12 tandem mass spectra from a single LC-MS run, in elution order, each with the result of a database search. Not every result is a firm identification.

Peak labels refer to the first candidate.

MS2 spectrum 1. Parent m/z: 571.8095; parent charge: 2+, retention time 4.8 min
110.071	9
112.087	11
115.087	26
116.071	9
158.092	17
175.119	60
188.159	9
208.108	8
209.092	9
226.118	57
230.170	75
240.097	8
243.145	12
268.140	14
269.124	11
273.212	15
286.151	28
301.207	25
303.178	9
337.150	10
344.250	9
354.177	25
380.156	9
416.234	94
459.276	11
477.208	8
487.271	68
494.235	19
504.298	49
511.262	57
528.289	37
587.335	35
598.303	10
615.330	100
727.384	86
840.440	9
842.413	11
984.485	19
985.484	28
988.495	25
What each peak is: 112.087 = Imm-R-NH3, 158.092 = y1-NH3, 175.119 = y1, 226.118 = internal QP, 230.170 = tag ion, 273.212 = a1, 286.151 = y2-NH3, 301.207 = b1, 303.178 = y2, 354.177 = internal QPQ, 416.234 = b2, 459.276 = a3, 487.271 = b3, 511.262 = y4-NH3, 528.289 = y4, 587.335 = a4, 598.303 = b4-NH3, 615.330 = b4, 727.384 = y6, 840.440 = b6, 842.413 = y7
Proposed sequence: [TMT6plex]-ADAQPQQR [confident]
Precursor error: +0.2 ppm
Observed mass: 1141.604 Da
Specificity: one end was not made by the enzyme
Stretches of unproven order: P5-Q6

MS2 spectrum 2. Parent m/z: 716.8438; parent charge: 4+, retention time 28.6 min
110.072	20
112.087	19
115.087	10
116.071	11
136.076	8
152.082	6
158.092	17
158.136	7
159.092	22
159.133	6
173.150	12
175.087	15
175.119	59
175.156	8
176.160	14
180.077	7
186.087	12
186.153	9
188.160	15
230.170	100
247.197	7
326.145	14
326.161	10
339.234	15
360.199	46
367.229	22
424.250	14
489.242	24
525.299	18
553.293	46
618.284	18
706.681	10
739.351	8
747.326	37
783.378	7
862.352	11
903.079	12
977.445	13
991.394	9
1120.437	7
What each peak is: 110.072 = Imm-H, 112.087 = Imm-R-NH3, 136.076 = Imm-Y, 158.092 = y1-NH3, 159.092 = Imm-W, 175.119 = y1, 186.087 = internal GQ, 230.170 = tag ion, 339.234 = a1, 360.199 = y3, 367.229 = b1, 424.250 = b2, 489.242 = y4, 525.299 = a3, 553.293 = b3, 618.284 = y5, 706.681 = b13(3+), 739.351 = y10(2+), 747.326 = y6, 862.352 = y7, 977.445 = y14(2+), 991.394 = y8, 1120.437 = y9
Proposed sequence: [TMT6plex]-HGEW[Oxidation]RPSYEK[TMT6plex]EEDEEEGQR [likely]
Observed mass: 2863.346 Da

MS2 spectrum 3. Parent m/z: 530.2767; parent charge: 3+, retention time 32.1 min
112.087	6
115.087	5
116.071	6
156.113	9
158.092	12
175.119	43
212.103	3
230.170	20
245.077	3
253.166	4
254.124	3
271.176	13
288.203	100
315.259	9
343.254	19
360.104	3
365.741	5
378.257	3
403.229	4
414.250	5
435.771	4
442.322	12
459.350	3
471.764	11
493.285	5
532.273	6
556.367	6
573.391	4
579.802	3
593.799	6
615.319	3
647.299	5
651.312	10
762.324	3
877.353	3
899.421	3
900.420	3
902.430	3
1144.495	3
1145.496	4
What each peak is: 112.087 = Imm-R-NH3, 158.092 = y1-NH3, 175.119 = y1, 230.170 = tag ion, 245.077 = internal DE, 271.176 = y2-NH3, 288.203 = y2, 315.259 = a1, 343.254 = b1, 360.104 = internal DDE, 403.229 = y3, 414.250 = b5(2+), 442.322 = b2, 471.764 = b6(2+), 532.273 = y4, 556.367 = b3, 593.799 = b8(2+), 647.299 = y5, 651.312 = b9(2+), 762.324 = y6, 877.353 = y7
Proposed sequence: [TMT6plex]-LVNRDDDEDLR [confident]
Precursor error: +1.7 ppm
Protein's organism: Pisum sativum
Observed mass: 1587.808 Da
Specificity: one end was not made by the enzyme
Stretches of unproven order: none

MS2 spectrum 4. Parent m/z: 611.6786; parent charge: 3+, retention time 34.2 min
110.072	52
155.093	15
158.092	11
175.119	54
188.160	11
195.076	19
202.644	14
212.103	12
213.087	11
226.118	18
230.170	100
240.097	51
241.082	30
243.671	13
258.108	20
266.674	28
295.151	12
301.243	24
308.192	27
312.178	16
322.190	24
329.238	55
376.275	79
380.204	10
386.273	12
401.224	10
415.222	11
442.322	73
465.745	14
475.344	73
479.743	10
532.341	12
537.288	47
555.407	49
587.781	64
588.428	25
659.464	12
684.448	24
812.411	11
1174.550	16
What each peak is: 230.170 = tag ion, 322.190 = b3(2+), 376.275 = y1, 386.273 = b1, 415.222 = b5(2+), 475.344 = y2, 479.743 = b6(2+), 587.781 = b8(2+), 588.428 = y3, 659.464 = y4, 812.411 = b5-NH3, 1174.550 = b8
Proposed sequence: [TMT6plex]-RQQ[Deamidated]GEETDAIVK[TMT6plex] [possible] / [TMT6plex]-RQ[Deamidated]QGEETDAIVK[TMT6plex] [possible]
Positional isomers that this scan does not fully resolve.
Observed mass: 1832.014 Da

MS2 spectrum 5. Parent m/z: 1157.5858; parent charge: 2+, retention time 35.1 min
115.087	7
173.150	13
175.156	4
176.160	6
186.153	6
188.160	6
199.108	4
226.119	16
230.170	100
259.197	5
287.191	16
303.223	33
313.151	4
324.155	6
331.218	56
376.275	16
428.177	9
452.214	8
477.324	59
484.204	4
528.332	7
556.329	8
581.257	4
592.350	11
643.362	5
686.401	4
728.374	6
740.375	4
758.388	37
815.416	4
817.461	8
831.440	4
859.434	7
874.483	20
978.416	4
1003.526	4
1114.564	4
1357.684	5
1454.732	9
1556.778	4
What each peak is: 199.108 = internal TP, 226.119 = internal PQ, 230.170 = tag ion, 303.223 = a1, 313.151 = internal PQS, 324.155 = internal PPE, 331.218 = b1, 376.275 = y1, 428.177 = internal PQSD, 452.214 = internal PPEQ, 477.324 = y2, 484.204 = internal PEQE, 528.332 = a3, 556.329 = b3, 581.257 = internal PPEQE, 592.350 = y3, 643.362 = b4, 740.375 = b5-H2O, 758.388 = b5, 817.461 = y5, 831.440 = a6, 859.434 = b6, 874.483 = y6, 1003.526 = y7, 1114.564 = y8-NH3, 1357.684 = y10, 1454.732 = y11
Proposed sequence: [TMT6plex]-TPQSDTPPEQEGPQDTK[TMT6plex] via the M+1 peak [confident]
Protein's organism: Pisum sativum
Observed mass: 2313.157 Da (M+1 peak)
Stretches of unproven order: P2-Q3, P8-Q10, P13-Q14

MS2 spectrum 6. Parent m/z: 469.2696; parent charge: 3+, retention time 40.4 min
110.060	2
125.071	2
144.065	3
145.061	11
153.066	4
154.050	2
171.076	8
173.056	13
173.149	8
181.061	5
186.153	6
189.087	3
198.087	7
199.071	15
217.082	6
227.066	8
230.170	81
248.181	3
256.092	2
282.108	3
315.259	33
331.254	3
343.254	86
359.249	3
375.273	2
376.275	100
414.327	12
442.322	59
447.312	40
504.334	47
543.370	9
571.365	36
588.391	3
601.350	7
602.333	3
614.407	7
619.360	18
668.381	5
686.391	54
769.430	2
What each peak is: 145.061 = internal N[Deamidated]G-CO, 173.056 = internal N[Deamidated]G, 189.087 = internal DT-CO, 199.071 = internal DT-H2O, 217.082 = internal DT, 230.170 = tag ion, 315.259 = a1, 343.254 = b1, 359.249 = y1-NH3, 376.275 = y1, 414.327 = a2, 442.322 = b2, 447.312 = y2, 504.334 = y3, 543.370 = a3, 571.365 = b3, 601.350 = y4-H2O, 602.333 = y4-NH3, 619.360 = y4, 668.381 = b4-H2O, 686.391 = b4, 769.430 = b5-H2O
Proposed sequence: [TMT6plex]-LVEDTN[Deamidated]GAK[TMT6plex] [confident]
Precursor error: +0.3 ppm
Protein's organism: Pisum sativum
Observed mass: 1404.787 Da
Stretches of unproven order: none

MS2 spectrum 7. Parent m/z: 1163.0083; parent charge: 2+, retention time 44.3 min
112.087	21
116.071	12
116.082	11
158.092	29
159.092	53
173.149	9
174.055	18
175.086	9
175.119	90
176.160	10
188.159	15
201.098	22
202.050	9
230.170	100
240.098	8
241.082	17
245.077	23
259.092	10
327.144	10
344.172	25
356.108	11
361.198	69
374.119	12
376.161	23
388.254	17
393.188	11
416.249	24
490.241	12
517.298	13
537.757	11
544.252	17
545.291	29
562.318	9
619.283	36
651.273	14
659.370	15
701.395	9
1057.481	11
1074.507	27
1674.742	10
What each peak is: 112.087 = Imm-R-NH3, 158.092 = y1-NH3, 159.092 = Imm-W, 175.119 = y1, 230.170 = tag ion, 241.082 = internal EE-H2O, 245.077 = internal ED, 259.092 = internal EE, 356.108 = internal EED-H2O, 374.119 = internal EED, 376.161 = y2-NH3, 388.254 = a1, 393.188 = y2, 416.249 = b1, 517.298 = a2, 545.291 = b2, 651.273 = y4, 701.395 = b3, 1057.481 = b6-NH3, 1074.507 = b6, 1674.742 = b11
Proposed sequence: [TMT6plex]-WEREEDEEQVDEEW[Dioxidation]R [possible]
Observed mass: 2324.002 Da

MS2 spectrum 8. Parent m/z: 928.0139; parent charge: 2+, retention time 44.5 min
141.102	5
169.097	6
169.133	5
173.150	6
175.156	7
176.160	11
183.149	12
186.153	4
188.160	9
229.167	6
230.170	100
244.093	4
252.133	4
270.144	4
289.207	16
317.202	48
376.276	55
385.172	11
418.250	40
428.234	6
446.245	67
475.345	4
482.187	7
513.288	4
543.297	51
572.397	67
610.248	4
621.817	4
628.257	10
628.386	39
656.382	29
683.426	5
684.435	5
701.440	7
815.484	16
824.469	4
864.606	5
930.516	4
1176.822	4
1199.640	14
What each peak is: 141.102 = internal PA-CO, 169.097 = internal PA, 230.170 = tag ion, 244.093 = internal NE, 252.133 = internal PAT-H2O, 270.144 = internal PAT, 289.207 = a1, 317.202 = b1, 376.276 = y1, 385.172 = internal PATN[Deamidated], 418.250 = a2, 428.234 = b2-H2O, 446.245 = b2, 475.345 = y2, 543.297 = b3, 572.397 = y3, 628.257 = internal PATN[Deamidated]NE, 628.386 = a4, 656.382 = b4, 683.426 = y4-H2O, 701.440 = y4, 815.484 = y5, 824.469 = b6, 930.516 = y6, 1199.640 = y9
Proposed sequence: [TMT6plex]-SEPIPATN[Deamidated]NEPVK[TMT6plex] [probable]
Precursor error: -0.4 ppm
Observed mass: 1854.013 Da
Stretches of unproven order: P5-A6

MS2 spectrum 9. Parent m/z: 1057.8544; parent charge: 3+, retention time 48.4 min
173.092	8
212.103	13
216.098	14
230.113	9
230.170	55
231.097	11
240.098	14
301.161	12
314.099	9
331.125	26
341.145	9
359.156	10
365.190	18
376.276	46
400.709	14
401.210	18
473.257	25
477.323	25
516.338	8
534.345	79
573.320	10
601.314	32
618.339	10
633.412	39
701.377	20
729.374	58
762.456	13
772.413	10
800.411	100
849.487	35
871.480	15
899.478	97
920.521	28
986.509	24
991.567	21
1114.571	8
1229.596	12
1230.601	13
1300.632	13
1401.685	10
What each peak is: 173.092 = internal AT, 212.103 = internal QT-H2O, 216.098 = internal SQ, 230.113 = internal QT, 230.170 = tag ion, 231.097 = internal TE, 331.125 = internal SQD, 341.145 = internal TEQ-H2O, 359.156 = internal TEQ, 376.276 = y1, 473.257 = b3, 477.323 = y2, 516.338 = y3-H2O, 534.345 = y3, 573.320 = a4, 601.314 = b4, 633.412 = y4, 701.377 = a5, 729.374 = b5, 762.456 = y5, 772.413 = a6, 800.411 = b6, 849.487 = y6, 871.480 = a7, 899.478 = b7, 920.521 = y7, 986.509 = b8, 991.567 = y8, 1114.571 = b9, 1229.596 = b10, 1230.601 = b10 isotope, 1300.632 = b11, 1401.685 = b12
Proposed sequence: [TMT6plex]-GGEQQAVSQDATMTEQTSTAASEVGTK[TMT6plex] via the M+1 peak [probable] / [TMT6plex]-GGEQQAVSQDATMTEQ[Deamidated]TSTAASEVGTK[TMT6plex] [unlikely]
The 1 Da shift has two readings: isotope or deamidation.
Protein's organism: Pisum sativum
Observed mass: 3170.541 Da (M+1 peak)
Stretches of unproven order: G1-E3, M13-T19

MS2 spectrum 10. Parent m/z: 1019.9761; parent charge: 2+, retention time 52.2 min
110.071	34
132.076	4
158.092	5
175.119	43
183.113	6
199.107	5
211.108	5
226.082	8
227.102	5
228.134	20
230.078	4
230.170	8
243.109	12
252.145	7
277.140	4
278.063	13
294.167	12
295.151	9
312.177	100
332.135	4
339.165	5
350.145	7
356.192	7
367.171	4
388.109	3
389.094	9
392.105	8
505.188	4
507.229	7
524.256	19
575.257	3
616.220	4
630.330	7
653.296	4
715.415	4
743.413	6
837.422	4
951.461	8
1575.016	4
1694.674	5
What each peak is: 110.071 = Imm-H, 158.092 = y1-NH3, 175.119 = y1, 199.107 = internal EP-CO, 211.108 = b2-NH3, 227.102 = internal EP, 228.134 = b2, 230.078 = internal DN, 243.109 = internal NQ, 278.063 = internal QC[+45.9877], 294.167 = y2-H2O, 295.151 = y2-NH3, 312.177 = y2, 339.165 = b3-NH3, 350.145 = internal PDH, 356.192 = b3, 392.105 = internal NQC[+45.9877], 505.188 = b4, 507.229 = y4-NH3, 524.256 = y4, 616.220 = b5-NH3, 653.296 = y5, 837.422 = y7, 951.461 = y8
Proposed sequence: LNQC[+45.9877]QLDNINALEPDHR [probable]
Observed mass: 2037.938 Da

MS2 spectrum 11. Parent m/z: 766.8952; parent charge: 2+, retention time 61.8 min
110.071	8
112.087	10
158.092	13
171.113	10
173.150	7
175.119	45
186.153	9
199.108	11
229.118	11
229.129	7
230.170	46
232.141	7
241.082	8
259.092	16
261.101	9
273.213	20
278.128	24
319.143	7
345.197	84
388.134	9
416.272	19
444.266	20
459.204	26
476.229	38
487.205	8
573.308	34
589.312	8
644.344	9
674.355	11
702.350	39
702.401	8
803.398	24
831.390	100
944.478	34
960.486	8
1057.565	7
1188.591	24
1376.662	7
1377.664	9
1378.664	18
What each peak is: 112.087 = Imm-R-NH3, 158.092 = y1-NH3, 171.113 = internal PT-CO, 175.119 = y1, 199.108 = internal PT, 229.118 = internal VE, 230.170 = tag ion, 241.082 = internal EE-H2O, 259.092 = internal EE, 261.101 = y2-NH3, 278.128 = y2, 345.197 = b1, 388.134 = internal EEE, 416.272 = a2, 444.266 = b2, 459.204 = y4-NH3, 476.229 = y4, 487.205 = internal VEEE, 573.308 = b3, 589.312 = y5, 674.355 = a4, 702.350 = b4, 702.401 = y6, 803.398 = a5, 831.390 = b5, 944.478 = b6, 960.486 = y8, 1057.565 = b7, 1188.591 = y10
Proposed sequence: [+229.1629]-DVEEEIIPTCR [probable]
Observed mass: 1531.776 Da

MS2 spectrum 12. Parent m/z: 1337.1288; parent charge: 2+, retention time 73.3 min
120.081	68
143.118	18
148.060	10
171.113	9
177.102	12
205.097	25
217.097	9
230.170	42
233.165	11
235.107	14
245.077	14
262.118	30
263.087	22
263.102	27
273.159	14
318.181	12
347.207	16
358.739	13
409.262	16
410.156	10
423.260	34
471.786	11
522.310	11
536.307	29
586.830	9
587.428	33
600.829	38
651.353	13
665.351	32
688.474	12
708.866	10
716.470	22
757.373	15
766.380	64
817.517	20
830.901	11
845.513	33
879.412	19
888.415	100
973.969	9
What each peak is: 120.081 = Imm-F, 143.118 = internal IG-CO, 148.060 = y1, 171.113 = internal IG, 177.102 = internal GF-CO, 205.097 = internal GF, 230.170 = tag ion, 235.107 = internal FD-CO, 245.077 = y2-H2O, 262.118 = internal GFG, 263.087 = y2, 263.102 = internal FD, 318.181 = internal IGF, 410.156 = y3, 587.428 = b1, 688.474 = a2, 716.470 = b2, 757.373 = b9-H2O(2+), 766.380 = b9(2+), 817.517 = a3, 830.901 = b10(2+), 845.513 = b3, 888.415 = b11(2+)
Proposed sequence: [TMT6plex]-K[TMT6plex]EEPEEESDEDIGFGLFDE via the M+1 peak [confident]
Observed mass: 2672.243 Da (M+1 peak)
Stretches of unproven order: P4-D9, I12-L16

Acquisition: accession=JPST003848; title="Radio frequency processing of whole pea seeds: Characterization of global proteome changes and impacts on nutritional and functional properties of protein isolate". organism=Lathyrus oleraceus subsp. oleraceus. Sample details: material: seed protein isolate. The peptides result from digestion with trypsin. MS2 spectra: HCD, acquired on Q Exactive.